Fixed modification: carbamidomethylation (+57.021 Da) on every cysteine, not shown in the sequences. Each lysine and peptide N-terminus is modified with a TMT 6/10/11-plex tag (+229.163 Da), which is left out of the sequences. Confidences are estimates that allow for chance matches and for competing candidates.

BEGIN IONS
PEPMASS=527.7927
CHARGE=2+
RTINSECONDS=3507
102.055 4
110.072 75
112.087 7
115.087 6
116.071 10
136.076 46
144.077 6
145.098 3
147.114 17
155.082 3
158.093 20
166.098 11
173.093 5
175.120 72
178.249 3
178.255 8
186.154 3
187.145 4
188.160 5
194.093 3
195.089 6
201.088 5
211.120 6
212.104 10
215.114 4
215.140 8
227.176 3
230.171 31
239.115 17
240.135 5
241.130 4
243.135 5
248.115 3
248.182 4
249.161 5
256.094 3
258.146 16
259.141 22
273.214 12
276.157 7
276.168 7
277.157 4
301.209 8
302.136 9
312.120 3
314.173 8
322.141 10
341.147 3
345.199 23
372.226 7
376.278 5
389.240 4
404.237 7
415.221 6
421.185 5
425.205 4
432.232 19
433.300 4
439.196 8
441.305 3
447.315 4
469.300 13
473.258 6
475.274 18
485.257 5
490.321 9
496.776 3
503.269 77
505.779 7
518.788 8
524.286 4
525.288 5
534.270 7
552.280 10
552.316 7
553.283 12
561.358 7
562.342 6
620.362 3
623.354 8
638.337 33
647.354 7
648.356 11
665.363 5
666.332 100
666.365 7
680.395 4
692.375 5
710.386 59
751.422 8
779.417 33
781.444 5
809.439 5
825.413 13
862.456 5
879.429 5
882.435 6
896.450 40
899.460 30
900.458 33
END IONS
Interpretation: DSAYLTR
Certainty: almost certain, 99%
Mods: only the fixed ones | Error: +4.8 ppm | Organism: Desulfitobacterium hafniense | Order not shown by the fragments: none
Ion assignments: {"b4": 666.33, "b3": 503.27, "y1": 175.12, "y6": 710.39, "imm. Y": 136.08, "a4": 638.34, "b5": 779.42, "whole tag": 230.17, "b1": 345.20, "y2-17": 259.14, "y1-17": 158.09, "b2": 432.23, "a3": 475.27, "internal SAY": 322.14, "y5": 623.35, "a5": 751.42, "internal LT": 215.14, "prec-18(2+)": 518.79, "y3-17": 372.23, "imm. R-17": 112.09, "y2": 276.17, "y4": 552.32, "a2": 404.24, "b3-18": 485.26, "internal YL-28": 249.16, "b6-18": 862.46, "y6-18": 692.38, "internal LT-28": 187.15, "internal YL": 277.16}
Probable co-eluting peptide: APAPGGEPNAGGK, 3+, precursor 527.63. Ions: y1 376.28, y2 433.30, b3 469.30, y3 490.32, y4 561.36, b6 680.40, b7 809.44

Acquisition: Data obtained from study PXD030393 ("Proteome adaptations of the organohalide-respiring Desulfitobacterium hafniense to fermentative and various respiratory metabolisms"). Species sampled: Desulfitobacterium hafniense DCB-2. Peptides were generated by digestion with trypsin. MS instrument: Orbitrap Fusion Lumos | fragmentation: HCD.